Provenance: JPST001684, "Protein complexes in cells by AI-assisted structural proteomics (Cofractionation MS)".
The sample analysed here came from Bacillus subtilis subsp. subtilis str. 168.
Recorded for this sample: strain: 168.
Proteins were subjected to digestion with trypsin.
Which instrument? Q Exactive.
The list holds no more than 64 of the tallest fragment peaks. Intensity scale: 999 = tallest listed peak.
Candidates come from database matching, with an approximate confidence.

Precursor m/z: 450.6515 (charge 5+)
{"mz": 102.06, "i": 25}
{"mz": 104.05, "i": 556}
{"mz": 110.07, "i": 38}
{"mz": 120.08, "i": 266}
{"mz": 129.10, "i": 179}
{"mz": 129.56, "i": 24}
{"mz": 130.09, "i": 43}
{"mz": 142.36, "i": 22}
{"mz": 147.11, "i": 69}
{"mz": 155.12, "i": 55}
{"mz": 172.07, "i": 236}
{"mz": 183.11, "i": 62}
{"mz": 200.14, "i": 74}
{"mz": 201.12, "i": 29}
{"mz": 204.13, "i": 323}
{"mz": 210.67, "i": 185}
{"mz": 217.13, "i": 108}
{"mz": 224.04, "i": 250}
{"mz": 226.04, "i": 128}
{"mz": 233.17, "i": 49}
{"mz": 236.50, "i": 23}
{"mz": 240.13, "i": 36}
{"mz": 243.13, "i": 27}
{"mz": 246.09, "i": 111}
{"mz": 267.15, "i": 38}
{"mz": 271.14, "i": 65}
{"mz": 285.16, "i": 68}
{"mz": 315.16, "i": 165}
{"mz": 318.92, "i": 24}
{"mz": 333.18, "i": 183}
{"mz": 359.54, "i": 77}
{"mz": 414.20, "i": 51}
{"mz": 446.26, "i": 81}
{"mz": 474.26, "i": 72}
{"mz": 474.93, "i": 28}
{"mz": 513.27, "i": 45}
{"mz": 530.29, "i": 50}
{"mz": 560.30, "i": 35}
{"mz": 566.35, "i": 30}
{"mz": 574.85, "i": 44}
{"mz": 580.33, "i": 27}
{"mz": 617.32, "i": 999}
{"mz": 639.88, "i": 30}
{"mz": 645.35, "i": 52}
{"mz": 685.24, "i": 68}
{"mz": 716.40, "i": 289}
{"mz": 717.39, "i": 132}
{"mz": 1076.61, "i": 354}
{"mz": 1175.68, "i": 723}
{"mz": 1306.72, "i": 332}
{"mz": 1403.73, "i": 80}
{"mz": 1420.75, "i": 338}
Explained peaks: y1 147.11, y2 204.13, y3 333.18, y4 446.26, y5 560.30, y6 617.32, y7 716.40, b9 1076.61, b9^3 359.54, b10 1175.68, b11 1306.72, b12 1420.75, b12^3 474.26, y1-H2O 129.10, y1-NH3 130.09, y3-H2O 315.16, b9-NH3^2 530.29, b11-NH3^2 645.35, b12-NH3 1403.73, GN internal 172.07, IE internal 243.13, MN internal 246.09, VGN internal 271.14, NVA internal 285.16, NVAE internal 414.20, imm(E) 102.06, imm(M) 104.05
Peptide: RRPRPNVAEVMNIVGNIEGK 0.99
Modified residues: none
Explained intensity: 75%
Bonds covered: 11 of 19
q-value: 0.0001